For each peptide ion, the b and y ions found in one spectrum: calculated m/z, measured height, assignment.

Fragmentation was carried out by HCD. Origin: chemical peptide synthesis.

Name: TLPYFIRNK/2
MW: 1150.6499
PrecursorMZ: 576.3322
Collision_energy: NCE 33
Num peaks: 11
147.113 38 y1
215.139 15 b2
261.156 18 y2
420.740 6 y6^2+
469.266 100 y7^2+
475.255 9 b4
525.808 4 y8^2+
530.341 12 y4
677.409 59 y5
840.473 50 y6
937.525 94 y7

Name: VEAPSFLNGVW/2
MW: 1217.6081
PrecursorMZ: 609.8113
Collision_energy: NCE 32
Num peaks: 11
205.097 100 y1
229.118 33 b2
300.155 11 b3
304.166 10 y2
484.240 3 b5
588.314 3 y5
631.309 13 b6
744.393 10 b7
915.457 29 b9
919.467 3 y8
1014.525 7 b10

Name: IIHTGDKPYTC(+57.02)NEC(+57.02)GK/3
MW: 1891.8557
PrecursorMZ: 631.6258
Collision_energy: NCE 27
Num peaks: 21
147.113 8 y1
204.134 5 y2
227.175 15 b2
364.165 8 y3
364.234 30 b3
384.144 3 y6^2+
434.668 3 y7^2+
465.282 5 b4
513.274 5 b9^2+
564.726 18 y9^2+
607.250 8 y5
628.774 8 y10^2+
637.330 5 b6
714.798 33 y12^2+
765.322 100 y13^2+
767.281 8 y6
833.851 100 y14^2+
868.329 15 y7
890.393 5 y15^2+
1031.392 8 y8
1128.445 18 y9

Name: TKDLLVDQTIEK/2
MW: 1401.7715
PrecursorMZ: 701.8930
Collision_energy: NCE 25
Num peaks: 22
147.113 16 y1
230.150 77 b2
276.155 21 y2
345.177 45 b3
367.190 1 y6^2+
389.239 8 y3
458.261 37 b4
490.287 11 y4
571.345 51 b5
618.346 31 y5
651.369 23 y11^2+
670.413 39 b6
733.373 72 y6
785.440 20 b7
832.441 99 y7
913.499 4 b8
945.525 62 y8
1014.547 4 b9
1058.609 32 y9
1127.631 9 b10
1173.636 100 y10
1256.673 11 b11

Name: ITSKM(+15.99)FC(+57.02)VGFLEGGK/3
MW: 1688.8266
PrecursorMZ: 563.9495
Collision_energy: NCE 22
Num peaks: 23
215.139 29 b2
261.156 5 y3
325.679 2 y6^2+
354.190 2 y7^2+
362.689 1 b6^2+
390.198 5 y4
403.724 4 y8^2+
442.704 19 b7^2+
483.739 3 y9^2+
492.238 14 b8^2+
503.282 10 y5
520.749 6 b9^2+
557.273 1 y10^2+
594.283 3 b10^2+
650.351 10 y6
694.839 4 y12^2+
707.372 48 y7
724.370 2 b6
738.355 100 y13^2+
788.879 70 y14^2+
806.441 14 y8
884.400 5 b7
983.469 2 b8

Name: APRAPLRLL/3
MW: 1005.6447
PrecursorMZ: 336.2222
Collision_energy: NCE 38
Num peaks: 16
132.102 19 y1
163.103 15 b3^2+
169.097 12 b2
198.621 5 b4^2+
245.186 16 y2
325.198 100 b3
381.740 6 b7^2+
396.235 33 b4
401.287 67 y3
419.785 18 y7^2+
438.282 17 b8^2+
468.311 67 y8^2+
514.371 65 y4
606.372 5 b6
611.424 62 y5
682.461 74 y6

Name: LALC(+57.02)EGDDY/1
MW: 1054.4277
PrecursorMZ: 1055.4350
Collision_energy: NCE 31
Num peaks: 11
182.081 16 y1
185.128 100 b2
297.108 31 y2
298.213 68 b3
458.243 30 b4
469.157 9 y4
587.286 10 b5
598.199 31 y5
758.230 51 y6
871.314 13 y7
874.361 10 b8

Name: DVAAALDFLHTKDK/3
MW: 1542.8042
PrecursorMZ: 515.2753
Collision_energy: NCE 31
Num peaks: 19
147.113 9 y1
215.103 47 b2
262.140 9 y2
286.140 15 b3
357.177 5 b4
390.235 4 y3
444.751 4 y7^2+
491.282 10 y4
502.264 10 y8^2+
558.806 23 y9^2+
594.325 41 y10^2+
628.341 16 y5
629.843 40 y11^2+
665.362 100 y12^2+
741.425 9 y6
888.494 13 y7
1003.521 25 y8
1116.605 8 y9
1187.642 5 y10